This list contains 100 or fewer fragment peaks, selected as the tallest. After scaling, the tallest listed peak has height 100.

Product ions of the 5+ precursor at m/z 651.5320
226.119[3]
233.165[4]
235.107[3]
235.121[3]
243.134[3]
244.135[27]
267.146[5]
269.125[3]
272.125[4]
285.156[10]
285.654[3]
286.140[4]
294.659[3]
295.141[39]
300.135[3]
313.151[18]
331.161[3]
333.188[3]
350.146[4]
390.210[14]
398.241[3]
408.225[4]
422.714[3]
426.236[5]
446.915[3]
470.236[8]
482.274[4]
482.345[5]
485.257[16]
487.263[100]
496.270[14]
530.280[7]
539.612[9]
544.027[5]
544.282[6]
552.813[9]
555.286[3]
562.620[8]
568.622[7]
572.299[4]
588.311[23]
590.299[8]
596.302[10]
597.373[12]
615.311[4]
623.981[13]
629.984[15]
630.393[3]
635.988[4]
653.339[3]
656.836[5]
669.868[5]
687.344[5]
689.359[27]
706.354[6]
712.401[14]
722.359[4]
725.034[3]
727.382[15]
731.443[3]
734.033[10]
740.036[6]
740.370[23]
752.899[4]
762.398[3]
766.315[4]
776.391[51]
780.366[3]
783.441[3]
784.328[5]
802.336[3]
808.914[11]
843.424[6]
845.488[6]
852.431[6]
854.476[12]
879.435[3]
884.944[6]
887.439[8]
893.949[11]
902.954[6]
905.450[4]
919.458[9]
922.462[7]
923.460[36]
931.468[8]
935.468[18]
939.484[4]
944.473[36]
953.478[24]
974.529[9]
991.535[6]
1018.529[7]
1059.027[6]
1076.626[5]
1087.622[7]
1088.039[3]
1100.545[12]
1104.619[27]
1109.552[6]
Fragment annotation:
| m/z | ion |
|---|---|
| 333.188 | y3 +GTR |
| 390.210 | y4 +G |
| 487.263 | y5 +P |
| 244.135 | y5(2+) |
| 588.311 | y6 +T |
| 294.659 | y6(2+) |
| 689.359 | y7 +T |
| 776.391 | y8 +S |
| 923.460 | y9 +F |
| 482.345 | b4 |
| 597.373 | b5 +N[Deamidated] |
| 712.401 | b6 +D |
| 783.441 | b7 +A |
| 854.476 | b8 +A |
| 991.535 | b9 +H |
| 496.270 | b9(2+) |
| 1104.619 | b10 +L |
| 552.813 | b10(2+) |
| 669.868 | b12(2+) +PH |
| 446.915 | b12(3+) |
| 727.382 | b13(2+) +D |
| 485.257 | b13(3+) |
| 808.914 | b14(2+) +Y |
| 539.612 | b14(3+) |
| 852.431 | b15(2+) +S |
| 568.622 | b15(3+) |
| 902.954 | b16(2+) +T |
| 953.478 | b17(2+) +T |
| 635.988 | b17(3+) |
| 687.344 | b19(3+) +PG |
| 1059.027 | b20(2+) +G |
| 706.354 | b20(3+) |
| 1109.552 | b21(2+) +T |
| 740.036 | b21(3+) |
| 470.236 | y5-NH3 |
| 285.654 | y6-H2O(2+) |
| 905.450 | y9-H2O |
| 1018.529 | y10-H2O |
| 233.165 | b4-NH3(2+) |
| 843.424 | b15-H2O(2+) |
| 893.949 | b16-H2O(2+) |
| 944.473 | b17-H2O(2+) |
| 1100.545 | b21-H2O(2+) |
| 1076.626 | a10 |
| 235.107 | int. FS |
| 235.121 | int. PH |
| 313.151 | int. TPGG |
| 350.146 | int. PHD |
| 426.236 | int. PGGTL |
Ranking:
1. RVILN[Deamidated]DAAHLPHDYSTTPGGTLFSTTPGGTR (confidence 98%)
Mods: deamidation on N5; Theoretical neutral mass: 3252.6164 Da; Share of listed intensity explained: 66%; Cleavages seen: 23 of 30; Species: Danio rerio; Neutral mass: 3252.624 Da

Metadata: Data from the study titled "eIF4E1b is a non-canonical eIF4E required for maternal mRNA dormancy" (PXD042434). The analysed material came from Danio rerio. Anti-GFP agarose immunoprecipitation from oocyte or embryo lysates, on-bead tryptic digestion; nanoLC (PepMap C18, 120 min gradient) on Orbitrap Exploris 480 or Orbitrap Eclipse with FAIMS, data-dependent acquisition. The enzyme used for digestion was trypsin. How were the ions fragmented? By HCD.